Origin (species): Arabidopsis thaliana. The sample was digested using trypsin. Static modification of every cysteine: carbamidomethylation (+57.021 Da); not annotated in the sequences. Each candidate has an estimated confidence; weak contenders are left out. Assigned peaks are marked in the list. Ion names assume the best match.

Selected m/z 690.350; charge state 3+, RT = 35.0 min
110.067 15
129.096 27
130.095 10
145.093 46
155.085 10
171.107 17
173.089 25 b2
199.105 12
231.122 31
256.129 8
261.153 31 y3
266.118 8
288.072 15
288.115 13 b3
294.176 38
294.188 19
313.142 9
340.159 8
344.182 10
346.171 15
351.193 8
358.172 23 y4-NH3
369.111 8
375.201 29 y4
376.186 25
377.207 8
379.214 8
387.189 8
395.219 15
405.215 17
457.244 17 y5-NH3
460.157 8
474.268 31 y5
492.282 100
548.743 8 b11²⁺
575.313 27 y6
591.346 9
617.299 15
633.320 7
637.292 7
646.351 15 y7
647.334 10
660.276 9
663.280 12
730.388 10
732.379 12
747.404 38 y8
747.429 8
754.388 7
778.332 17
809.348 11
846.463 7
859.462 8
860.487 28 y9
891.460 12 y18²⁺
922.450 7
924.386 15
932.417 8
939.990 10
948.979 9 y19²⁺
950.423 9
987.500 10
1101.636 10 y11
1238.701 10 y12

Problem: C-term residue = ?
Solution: It is lysine (K).

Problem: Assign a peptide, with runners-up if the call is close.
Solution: TADGDEGGKHQLITATVNGGK, probability 0.99

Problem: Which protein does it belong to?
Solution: Oxygen-evolving enhancer protein 2-1, chloroplastic (PSBP1, Q42029), residues 212 to 232; it is shared, with other genes numbering 2.

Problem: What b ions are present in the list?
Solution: b2, b3 and b11.

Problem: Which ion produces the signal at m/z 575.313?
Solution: Identity of m/z 575.313: y6 - the last 6 residues (TVNGGK), charge 1+.

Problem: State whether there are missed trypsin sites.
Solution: 1 in total, after K9.